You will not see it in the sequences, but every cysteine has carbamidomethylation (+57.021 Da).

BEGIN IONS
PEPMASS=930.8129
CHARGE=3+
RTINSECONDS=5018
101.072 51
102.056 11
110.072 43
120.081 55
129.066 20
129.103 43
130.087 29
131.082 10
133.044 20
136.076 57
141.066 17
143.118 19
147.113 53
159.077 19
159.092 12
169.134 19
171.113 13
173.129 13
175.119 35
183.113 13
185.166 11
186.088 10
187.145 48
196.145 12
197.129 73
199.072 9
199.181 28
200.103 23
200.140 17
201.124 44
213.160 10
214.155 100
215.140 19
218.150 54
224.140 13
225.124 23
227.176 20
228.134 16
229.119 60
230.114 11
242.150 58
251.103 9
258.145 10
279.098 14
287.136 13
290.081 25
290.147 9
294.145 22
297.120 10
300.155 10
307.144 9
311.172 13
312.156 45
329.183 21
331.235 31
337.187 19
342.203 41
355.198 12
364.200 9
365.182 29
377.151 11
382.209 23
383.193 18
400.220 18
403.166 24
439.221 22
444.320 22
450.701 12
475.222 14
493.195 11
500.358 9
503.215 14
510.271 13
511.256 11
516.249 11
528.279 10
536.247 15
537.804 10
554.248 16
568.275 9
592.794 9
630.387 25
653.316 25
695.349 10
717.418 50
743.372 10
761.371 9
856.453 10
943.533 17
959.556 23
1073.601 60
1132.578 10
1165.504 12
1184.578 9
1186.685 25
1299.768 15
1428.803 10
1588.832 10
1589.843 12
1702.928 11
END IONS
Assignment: QLSAQGQM(ox)TQLCELINK(gg)SGELLAK
Confidence: 99%
Modifications: oxidation on M8 and a diglycine remnant of ubiquitin on K17
Molecular formula: C116H200N34O41S2
Monoisotopic mass: 2789.4052 Da
Error: +4.2 ppm
Share of listed intensity explained: 56%
Bond coverage: 16 of 23
Protein: COP9 signalosome complex subunit 3 (COPS3, Q9UNS2)
Position in protein: 14-37
Precursor neutral mass: 2789.417 Da
Order taken from the database: Q1-L2, G6-L11, G19-E20
Fragment ions:
101.07: a1
102.06: imm(E)
129.10: y1-18
130.09: y1-17
131.08: int(SA-28)
133.04: imm(C(cam))
141.07: int(SA-18)
147.11: y1
159.08: int(SA)
186.09: int(QG)
199.18: int(LI-28)
200.10: int(AQ)
200.14: y2-18
201.12: y2-17
214.16: a2
218.15: y2
224.14: b2-18
225.12: b2-17
227.18: int(LI)
228.13: int(IN)
230.11: int(TQ)
242.15: b2
287.14: int(SAQ)
290.08: int(CE)
300.16: int(GEL)
311.17: b3-18
312.16: b3-17
329.18: b3
331.24: y3
377.15: int(QM(ox)T)
382.21: b4-18
383.19: b4-17
400.22: b4
403.17: int(LCE)
444.32: y4
510.27: b5-18
511.26: b5-17
516.25: int(LCEL)
528.28: b5
568.28: b6-17
630.39: y6
695.35: b7-18
717.42: y7
959.56: y8
1073.60: y9
1184.58: b11-18
1186.69: y10
1299.77: y11
1428.80: y12
1588.83: y13
1589.84: y13 iso1

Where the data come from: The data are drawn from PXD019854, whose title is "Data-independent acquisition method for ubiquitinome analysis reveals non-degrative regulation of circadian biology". Sample species: Homo sapiens. Sample details: strain: U2OS; material: cells; treatment: MG132 (proteasome inhibitor); dose: 10 µM; time: 4 h; medium: DMEM with 10% fetal bovine serum; extract: diGly (K-ε-GG) antibody enrichment; fraction: pool P2. Cleavage enzyme: trypsin. How were the spectra acquired? On Q Exactive, using HCD.